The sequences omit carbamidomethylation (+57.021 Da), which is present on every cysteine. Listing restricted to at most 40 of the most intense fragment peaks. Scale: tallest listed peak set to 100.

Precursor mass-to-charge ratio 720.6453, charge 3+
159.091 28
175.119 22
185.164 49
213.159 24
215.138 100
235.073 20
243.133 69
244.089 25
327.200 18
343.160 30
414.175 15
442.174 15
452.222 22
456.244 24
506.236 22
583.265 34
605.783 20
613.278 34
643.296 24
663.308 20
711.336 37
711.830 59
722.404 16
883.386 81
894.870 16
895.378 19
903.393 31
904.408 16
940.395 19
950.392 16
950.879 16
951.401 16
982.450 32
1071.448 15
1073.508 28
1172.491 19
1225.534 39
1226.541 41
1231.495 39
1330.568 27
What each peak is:
imm. W 159.091
a2 215.138
b2 243.133
y4 506.236
y5 643.296
y15++ 894.870
y15++ isotope 895.378
b16++ 950.392
y16-NH3++ 950.879
y10 1231.495
y11 1330.568
Shortlist:
1. LEESGWQVNN(deam)NMNHNMNK - unlikely, 25%
2. LEESGWQVN(deam)NNMNHNMNK - unlikely, 25%
3. LEESGWQVNNN(deam)MNHNMNK - unlikely, 20%
4. LEESGWQVNNNMN(deam)HNMNK - unlikely, 20%
The doubt is over which residue is modified.
Protein's organism: Homo sapiens | Neutral mass: 2158.914 Da
Probably co-isolated: LVNEVYHMYNR/2 at m/z 719.35, with y1 175.119, b2 213.159, b3 327.200, y3 452.222, b4 456.244, y4 583.265, y6 883.386, y7 982.450, y9 1225.534

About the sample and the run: Material from Homo sapiens was analysed. Sample conditions: strain: K562; treatment: none (nuclear proteome); extract: nuclear extract, FASP digest; method: label-free, SAX fractionation; fraction: SAX pH 6. Protease for the digest: trypsin. For these spectra the fragmentation method was HCD.